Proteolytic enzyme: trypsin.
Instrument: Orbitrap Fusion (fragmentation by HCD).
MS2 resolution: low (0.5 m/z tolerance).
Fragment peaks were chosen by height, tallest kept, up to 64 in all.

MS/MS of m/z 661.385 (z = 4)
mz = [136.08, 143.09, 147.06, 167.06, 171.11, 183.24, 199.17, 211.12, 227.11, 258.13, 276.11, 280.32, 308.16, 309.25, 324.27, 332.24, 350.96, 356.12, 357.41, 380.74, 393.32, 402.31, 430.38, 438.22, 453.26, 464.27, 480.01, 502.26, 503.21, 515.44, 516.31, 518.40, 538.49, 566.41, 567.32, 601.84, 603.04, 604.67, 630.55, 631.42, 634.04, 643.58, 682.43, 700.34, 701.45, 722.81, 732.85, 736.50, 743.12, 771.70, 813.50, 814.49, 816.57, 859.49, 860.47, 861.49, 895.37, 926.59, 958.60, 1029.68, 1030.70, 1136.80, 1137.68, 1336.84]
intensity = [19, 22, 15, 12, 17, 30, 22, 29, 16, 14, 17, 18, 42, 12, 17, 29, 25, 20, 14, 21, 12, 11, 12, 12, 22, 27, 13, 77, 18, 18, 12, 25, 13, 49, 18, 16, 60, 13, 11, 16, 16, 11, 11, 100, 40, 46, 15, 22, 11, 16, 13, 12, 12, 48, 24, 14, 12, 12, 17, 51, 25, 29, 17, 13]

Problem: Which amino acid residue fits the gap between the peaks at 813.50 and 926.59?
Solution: A gap of 113.09 fits leucine or isoleucine (L/I), residue mass 113.08.

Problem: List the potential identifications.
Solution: AVPPEEIPPVVAPPIPLLLPTPEEK 99%

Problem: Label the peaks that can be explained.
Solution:
147.06	y(1)
276.11	y(2)
502.26	y(4)
603.04	y(5)
700.34	y(6)
350.96	y(6)^2+
813.50	y(7)
926.59	y(8)
1136.80	y(10)
722.81	y(13)^2+
171.11	b(2)
736.50	b(7)
1029.68	b(10)
859.49	b(17)^2+
258.13	y(2)-H2O
682.43	y(6)-H2O
143.09	a(2)
503.21	y(4) iso1
701.45	y(6) iso1
1030.70	b(10) iso1
1137.68	y(10) iso1

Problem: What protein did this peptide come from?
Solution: Titin (TTN, Q8WZ42), residues 9878 to 9902.

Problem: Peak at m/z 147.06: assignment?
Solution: The ion y(1) gives the peak at m/z 147.06; it corresponds to the last residue (K), charge 1+.